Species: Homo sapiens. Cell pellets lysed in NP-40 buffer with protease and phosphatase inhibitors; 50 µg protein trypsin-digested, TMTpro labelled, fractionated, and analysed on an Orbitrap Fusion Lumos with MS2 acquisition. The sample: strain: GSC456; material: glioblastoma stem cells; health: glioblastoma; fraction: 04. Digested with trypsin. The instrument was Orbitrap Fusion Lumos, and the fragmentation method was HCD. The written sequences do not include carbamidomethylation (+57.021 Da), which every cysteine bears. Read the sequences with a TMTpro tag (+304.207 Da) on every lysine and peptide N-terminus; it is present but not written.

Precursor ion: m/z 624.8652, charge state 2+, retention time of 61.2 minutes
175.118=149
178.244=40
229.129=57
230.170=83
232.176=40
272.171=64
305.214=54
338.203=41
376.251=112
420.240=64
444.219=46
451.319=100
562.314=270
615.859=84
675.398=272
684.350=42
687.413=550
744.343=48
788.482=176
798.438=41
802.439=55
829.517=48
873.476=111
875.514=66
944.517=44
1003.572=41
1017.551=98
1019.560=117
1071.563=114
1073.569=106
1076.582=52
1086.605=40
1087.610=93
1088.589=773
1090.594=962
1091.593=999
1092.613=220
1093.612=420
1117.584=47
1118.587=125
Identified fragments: 175.118 [y1 +R], 687.413 [y6], 802.439 [y7 +D], 873.476 [y8 +A], 376.251 [b1 +A], 562.314 [b3 +AD], 675.398 [b4 +L], 788.482 [b5 +I], 875.514 [b6 +S], 1003.572 [b7 +Q], 229.129 [y2-NH3], 444.219 [y4-NH3], 615.859 [p-H2O++], 305.214 [whole tag]
Call: AADLISQAR
Confidence: 99%
Mods: only the fixed ones; Chemical formula: C47[13C]7H94N14[15N]2O17; Calculated mass: 1247.7158 Da; Error: +0.0 ppm; Matched intensity: 30%; Bonds covered: 8 of 8; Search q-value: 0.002; Protein match: Dihydropyrimidinase-related protein 3 (DPYSL3, Q14195); Residues: 260-268; Measured neutral mass: 1247.716 Da; Termini: one end was not made by the enzyme; Residues the ladder does not order: none